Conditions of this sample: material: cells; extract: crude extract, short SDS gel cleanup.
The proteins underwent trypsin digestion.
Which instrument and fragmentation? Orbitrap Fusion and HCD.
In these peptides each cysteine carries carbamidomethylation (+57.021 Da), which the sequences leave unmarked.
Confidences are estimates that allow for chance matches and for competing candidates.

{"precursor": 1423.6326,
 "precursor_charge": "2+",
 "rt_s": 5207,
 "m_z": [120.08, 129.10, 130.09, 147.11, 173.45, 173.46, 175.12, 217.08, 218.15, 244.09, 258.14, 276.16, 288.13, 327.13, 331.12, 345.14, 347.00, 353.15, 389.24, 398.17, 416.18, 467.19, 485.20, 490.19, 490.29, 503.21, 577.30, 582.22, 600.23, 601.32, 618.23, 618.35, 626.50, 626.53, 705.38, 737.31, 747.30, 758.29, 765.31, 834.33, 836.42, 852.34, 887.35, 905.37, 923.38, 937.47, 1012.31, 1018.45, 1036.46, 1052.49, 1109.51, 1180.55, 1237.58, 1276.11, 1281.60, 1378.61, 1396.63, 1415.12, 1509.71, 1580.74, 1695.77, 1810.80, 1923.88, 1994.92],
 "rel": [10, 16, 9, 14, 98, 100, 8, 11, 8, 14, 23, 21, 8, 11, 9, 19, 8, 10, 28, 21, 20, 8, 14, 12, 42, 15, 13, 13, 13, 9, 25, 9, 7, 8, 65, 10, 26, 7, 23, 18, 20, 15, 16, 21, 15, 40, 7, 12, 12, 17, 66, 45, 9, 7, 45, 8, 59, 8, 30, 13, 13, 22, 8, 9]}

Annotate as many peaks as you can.
120.08 (imm. F), 129.10 (y1-H2O), 130.09 (y1-NH3), 147.11 (y1), 217.08 (internal DT), 244.09 (b3), 258.14 (y2-H2O), 276.16 (y2), 327.13 (b4-H2O), 345.14 (b4), 389.24 (y3), 398.17 (b5-H2O), 416.18 (b5), 485.20 (b6-H2O), 490.29 (y4), 503.21 (b6), 600.23 (b7-H2O), 601.32 (y5-NH3), 618.23 (b7), 618.35 (y5), 705.38 (y6), 737.31 (a8), 747.30 (b8-H2O), 765.31 (b8), 834.33 (b9-H2O), 836.42 (y7), 852.34 (b9), 905.37 (b10-H2O), 923.38 (b10), 937.47 (y8), 1018.45 (b11-H2O), 1036.46 (b11), 1052.49 (y9), 1109.51 (y10), 1180.55 (y11), 1281.60 (y12), 1378.61 (y13-H2O), 1396.63 (y13), 1415.12 (precursor-NH3²⁺), 1509.71 (y14), 1580.74 (y15), 1695.77 (y16), 1810.80 (y17), 1923.88 (y18), 1994.92 (y19)

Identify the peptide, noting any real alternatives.
1. GADTASDFSALDDALDTAGDTMSQTLEK, 99%

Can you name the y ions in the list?
y1, y2, y3, y4, y5, y6, y7, y8, y9, y10, y11, y12, y13, y14, y15, y16, y17, y18 and y19.